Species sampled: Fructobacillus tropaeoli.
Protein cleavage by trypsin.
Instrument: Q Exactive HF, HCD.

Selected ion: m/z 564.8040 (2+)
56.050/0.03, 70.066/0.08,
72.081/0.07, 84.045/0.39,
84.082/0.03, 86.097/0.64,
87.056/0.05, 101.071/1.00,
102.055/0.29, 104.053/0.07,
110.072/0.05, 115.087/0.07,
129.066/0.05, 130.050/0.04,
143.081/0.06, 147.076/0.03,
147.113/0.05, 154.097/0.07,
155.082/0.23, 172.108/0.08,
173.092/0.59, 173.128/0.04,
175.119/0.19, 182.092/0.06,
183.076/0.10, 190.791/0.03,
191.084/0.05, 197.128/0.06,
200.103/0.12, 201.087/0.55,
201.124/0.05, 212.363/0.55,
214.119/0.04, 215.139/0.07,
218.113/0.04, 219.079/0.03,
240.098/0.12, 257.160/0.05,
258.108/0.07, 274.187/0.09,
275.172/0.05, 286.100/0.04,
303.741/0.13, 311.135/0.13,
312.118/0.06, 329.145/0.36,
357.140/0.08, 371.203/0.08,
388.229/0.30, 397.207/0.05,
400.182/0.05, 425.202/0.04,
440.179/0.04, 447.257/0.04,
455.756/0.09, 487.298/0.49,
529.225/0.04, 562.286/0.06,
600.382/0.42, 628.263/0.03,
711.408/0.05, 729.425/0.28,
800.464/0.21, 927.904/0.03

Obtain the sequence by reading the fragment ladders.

The precursor has m/z 564.8040 and charge 2+, which gives a neutral mass of 1127.593 Da.

For the y series, read from the C-terminus and start from water plus a proton (19.018):
y1 175.119: +156.101 = R
y2 274.187: +99.068 = V
y3 388.229: +114.042 = N
y4 487.298: +99.069 = V
y5 600.382: +113.084 = L/I
y6 729.425: +129.043 = E
y7 800.464: +71.039 = A
End of the y ladder to MH+: 328.14 = a gap that this step does not resolve

Reading the b ions from the N-terminus, with a proton (1.007) as the start:
b2 201.087: +200.080 = a gap that fits A + E, or C + P (order open)
b3 329.145: +128.058 = Q
b4 400.182: +71.037 = A
b5 529.225: +129.043 = E

The steps fix [gap 200.080]QAELVNVR, where a mass stands for residues that they leave open. L is written for L/I.

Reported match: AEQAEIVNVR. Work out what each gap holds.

- AE: calculated 200.080, observed 200.080
Whole peptide: calculated 1127.593 Da, measured 1127.593.

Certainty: near certain
Assigned peaks: 175.119 y1+, 274.187 y2+, 388.229 y3+, 487.298 y4+, 600.382 y5+, 729.425 y6+, 800.464 y7+, 201.087 b2+, 329.145 b3+, 400.182 b4+, 529.225 b5+, 257.160 y2-NH3+, 371.203 y3-NH3+, 711.408 y6-H2O+, 455.756 y8-H2O++, 183.076 b2-H2O+, 311.135 b3-H2O+, 312.118 b3-NH3+, 173.092 a2+, 172.108 internal-QA-CO, 200.103 internal-QA, 214.119 internal-VN, 240.098 internal-EQ-H2O, 258.108 internal-EQ, 72.081 Imm-V, 84.045 Imm-E-H2O, 86.097 Imm-L/I, 87.056 Imm-N, 101.071 Imm-Q, 102.055 Imm-E